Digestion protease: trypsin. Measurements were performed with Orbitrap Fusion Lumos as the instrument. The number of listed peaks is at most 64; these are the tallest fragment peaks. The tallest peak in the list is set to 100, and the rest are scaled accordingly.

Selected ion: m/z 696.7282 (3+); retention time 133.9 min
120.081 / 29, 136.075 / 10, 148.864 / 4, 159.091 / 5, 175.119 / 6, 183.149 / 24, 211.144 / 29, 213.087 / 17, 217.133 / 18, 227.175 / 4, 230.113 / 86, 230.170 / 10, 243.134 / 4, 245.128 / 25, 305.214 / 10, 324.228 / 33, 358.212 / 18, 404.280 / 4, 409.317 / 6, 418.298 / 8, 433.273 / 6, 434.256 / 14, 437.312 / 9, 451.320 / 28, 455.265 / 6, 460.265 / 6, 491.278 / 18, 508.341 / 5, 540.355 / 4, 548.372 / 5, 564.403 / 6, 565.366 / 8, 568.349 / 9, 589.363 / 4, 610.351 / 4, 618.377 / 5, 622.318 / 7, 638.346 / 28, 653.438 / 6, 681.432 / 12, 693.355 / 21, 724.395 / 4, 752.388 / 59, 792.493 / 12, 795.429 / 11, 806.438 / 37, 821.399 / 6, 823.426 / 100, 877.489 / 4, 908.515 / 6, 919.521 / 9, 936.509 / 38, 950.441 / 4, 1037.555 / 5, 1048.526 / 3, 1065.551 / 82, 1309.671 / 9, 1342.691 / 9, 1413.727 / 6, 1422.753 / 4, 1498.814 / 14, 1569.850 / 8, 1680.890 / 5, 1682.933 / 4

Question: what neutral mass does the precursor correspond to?
The m/z less the proton mass (1.00728), all multiplied by 3, is 2087.163 Da.

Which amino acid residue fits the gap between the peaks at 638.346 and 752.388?
Here the gap is 114.042, a match for asparagine (N) with its residue mass of 114.043.

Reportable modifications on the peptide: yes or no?
Yes: a TMTpro tag on the N-terminus.

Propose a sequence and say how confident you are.
(tmtpro)-EGFNALEPFLPILIPN, probability 99%

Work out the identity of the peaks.
Imm-F 120.081 | internal LP-CO 183.149 | internal LP 211.144 | y2-NH3 213.087 | internal PF-CO 217.133 | internal IL 227.175 | y2 230.113 | internal LE 243.134 | internal PF 245.128 | intact tag 305.214 | internal LPI 324.228 | internal PFL 358.212 | b1 434.256 | internal LPIL 437.312 | internal PFLP 455.265 | b2 491.278 | internal PFLPI 568.349 | a3 610.351 | b3 638.346 | internal PFLPIL 681.432 | a4 724.395 | b4 752.388 | a5 795.429 | b5 823.426 | a6 908.515 | b6 936.509 | a7 1037.555 | b7-NH3 1048.526 | b7 1065.551 | b9 1309.671 | b10 1422.753

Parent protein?
Small ribosomal subunit protein mS29 (Dap3, Q9ER88), residues 325 to 340.

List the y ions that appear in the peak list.
y2.

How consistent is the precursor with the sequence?
The computed m/z is 696.7282; the error is therefore 0.0 ppm.